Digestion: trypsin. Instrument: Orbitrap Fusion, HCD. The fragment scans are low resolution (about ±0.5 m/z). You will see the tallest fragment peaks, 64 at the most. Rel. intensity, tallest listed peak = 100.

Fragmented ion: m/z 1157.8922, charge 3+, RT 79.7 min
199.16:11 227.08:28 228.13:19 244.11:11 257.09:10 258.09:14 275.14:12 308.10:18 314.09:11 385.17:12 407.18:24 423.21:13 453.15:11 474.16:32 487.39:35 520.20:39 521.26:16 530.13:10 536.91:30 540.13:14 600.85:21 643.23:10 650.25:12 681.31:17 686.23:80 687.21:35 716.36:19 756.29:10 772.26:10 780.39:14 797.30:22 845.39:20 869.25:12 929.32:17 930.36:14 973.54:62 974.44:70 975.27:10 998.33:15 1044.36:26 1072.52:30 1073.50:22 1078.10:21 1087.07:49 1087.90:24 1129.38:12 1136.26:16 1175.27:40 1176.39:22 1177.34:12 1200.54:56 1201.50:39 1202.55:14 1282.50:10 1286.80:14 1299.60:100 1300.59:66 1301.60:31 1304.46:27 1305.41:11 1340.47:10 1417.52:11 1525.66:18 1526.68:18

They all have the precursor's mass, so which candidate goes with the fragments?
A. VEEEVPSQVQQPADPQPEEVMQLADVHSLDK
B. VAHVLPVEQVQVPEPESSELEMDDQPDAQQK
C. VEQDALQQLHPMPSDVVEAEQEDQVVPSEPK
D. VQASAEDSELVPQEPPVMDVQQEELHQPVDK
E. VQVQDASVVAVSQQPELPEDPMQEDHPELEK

B, VAHVLPVEQVQVPEPESSELEMDDQPDAQQK. Count the b and y ions that match: 2 for A, 25 for B, 4 for C, 2 for D and 2 for E.

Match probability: 0.99
Annotated peaks: 275.14 y2, 474.16 y4, 686.23 y6, 929.32 y8, 1044.36 y9, 1175.27 y10, 1304.46 y11, 1417.52 y12, 1087.07 y19^2+, 1136.26 y20^2+, 308.10 b3, 407.18 b4, 520.20 b5, 716.36 b7, 845.39 b8, 423.21 b8^2+, 973.54 b9, 487.39 b9^2+, 1072.52 b10, 536.91 b10^2+, 600.85 b11^2+, 1299.60 b12, 650.25 b12^2+, 1525.66 b14, 257.09 y2-H2O, 258.09 y2-NH3, 385.17 y3-H2O, 797.30 y7-NH3, 1200.54 b11 or y21^2+, 521.26 b5 13C, 687.21 y6 13C, 1073.50 b10 13C, 1176.39 y10 13C, 1300.59 b12 13C, 1305.41 y11 13C, 1526.68 b14 13C